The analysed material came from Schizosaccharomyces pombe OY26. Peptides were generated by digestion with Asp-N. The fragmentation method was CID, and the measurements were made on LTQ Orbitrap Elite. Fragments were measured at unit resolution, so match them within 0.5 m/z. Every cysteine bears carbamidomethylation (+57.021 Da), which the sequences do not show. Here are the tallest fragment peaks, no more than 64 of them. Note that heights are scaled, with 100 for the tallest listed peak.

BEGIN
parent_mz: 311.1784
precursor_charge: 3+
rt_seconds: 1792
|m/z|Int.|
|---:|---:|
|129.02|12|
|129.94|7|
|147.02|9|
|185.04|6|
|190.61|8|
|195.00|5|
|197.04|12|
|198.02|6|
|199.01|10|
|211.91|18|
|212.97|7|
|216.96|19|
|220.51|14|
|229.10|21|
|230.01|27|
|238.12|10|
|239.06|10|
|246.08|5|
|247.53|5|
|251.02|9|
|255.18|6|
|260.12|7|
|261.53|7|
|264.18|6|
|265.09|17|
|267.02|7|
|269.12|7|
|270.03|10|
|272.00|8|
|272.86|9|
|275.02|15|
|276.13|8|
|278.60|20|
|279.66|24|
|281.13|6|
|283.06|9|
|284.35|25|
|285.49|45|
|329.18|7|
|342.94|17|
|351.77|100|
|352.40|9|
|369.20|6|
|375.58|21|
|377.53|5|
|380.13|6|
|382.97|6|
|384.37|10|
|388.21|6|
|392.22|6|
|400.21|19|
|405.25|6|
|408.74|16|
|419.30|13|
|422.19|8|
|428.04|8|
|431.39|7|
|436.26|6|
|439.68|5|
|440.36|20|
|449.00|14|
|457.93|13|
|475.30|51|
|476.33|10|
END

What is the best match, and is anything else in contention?
DNVKSKIQ - almost certain, 99%

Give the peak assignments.
y1: 147.02
y2: 260.12
y3: 388.21
y4: 475.30
y4 2+: 238.12
y6 2+: 351.77
y7 2+: 408.74
b2: 230.01
b3: 329.18
y4 isotope: 476.33

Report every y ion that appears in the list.
y1, y2, y3, y4, y6 and y7.